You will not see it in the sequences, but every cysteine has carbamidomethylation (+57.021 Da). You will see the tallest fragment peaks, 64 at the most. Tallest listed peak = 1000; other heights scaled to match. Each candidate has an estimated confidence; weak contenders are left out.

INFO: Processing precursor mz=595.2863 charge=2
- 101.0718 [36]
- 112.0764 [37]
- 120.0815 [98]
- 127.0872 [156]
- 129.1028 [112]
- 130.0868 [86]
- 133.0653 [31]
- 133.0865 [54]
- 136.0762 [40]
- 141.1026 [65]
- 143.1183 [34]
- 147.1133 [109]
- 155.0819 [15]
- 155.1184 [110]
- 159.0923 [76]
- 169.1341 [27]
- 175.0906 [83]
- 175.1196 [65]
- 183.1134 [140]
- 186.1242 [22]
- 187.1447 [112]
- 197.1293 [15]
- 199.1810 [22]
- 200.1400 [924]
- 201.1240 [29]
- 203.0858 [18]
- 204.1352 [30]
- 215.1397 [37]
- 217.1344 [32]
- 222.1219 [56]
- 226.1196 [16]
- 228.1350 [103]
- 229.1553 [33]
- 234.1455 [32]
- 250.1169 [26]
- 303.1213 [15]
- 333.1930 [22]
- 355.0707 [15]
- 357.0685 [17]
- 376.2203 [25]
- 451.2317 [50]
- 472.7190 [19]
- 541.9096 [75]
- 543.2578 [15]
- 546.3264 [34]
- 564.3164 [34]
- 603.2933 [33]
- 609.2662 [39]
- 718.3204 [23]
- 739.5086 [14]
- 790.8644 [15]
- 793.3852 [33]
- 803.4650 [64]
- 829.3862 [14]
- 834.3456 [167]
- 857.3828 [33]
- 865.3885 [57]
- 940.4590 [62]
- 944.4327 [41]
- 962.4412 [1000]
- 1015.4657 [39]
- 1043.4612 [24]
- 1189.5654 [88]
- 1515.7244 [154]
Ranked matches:
* NLPFDFTWK + a sodium ion in place of a proton (+21.982 Da) (site open) 90%
Protein: Heterogeneous nuclear ribonucleoprotein M (Hnrnpm, Q9D0E1) | Location: 658-666 | Organism: Mus musculus | Precursor neutral mass: 1188.558 Da
Interpreted peaks:
147.1133 → y1
333.1930 → y2
718.3204 → y5
865.3885 → y6
962.4412 → y7
228.1350 → b2
609.2662 → b5
857.3828 → b7
1043.4612 → b8
129.1028 → y1-H2O
130.0868 → y1-NH3
944.4327 → y7-H2O
472.7190 → y7-H2O(2+)
200.1400 → a2
829.3862 → a7
1015.4657 → a8
1189.5654 → precursor
120.0815 → imm(F)
159.0923 → imm(W)

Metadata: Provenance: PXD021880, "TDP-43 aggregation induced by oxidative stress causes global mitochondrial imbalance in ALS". The analysed material came from Mus musculus. Proteins were proteolysed with trypsin. What were the spectra measured on? Q Exactive HF. Peaks come from MaxQuant's processed lists, in which most multiply charged fragments are given as 1+.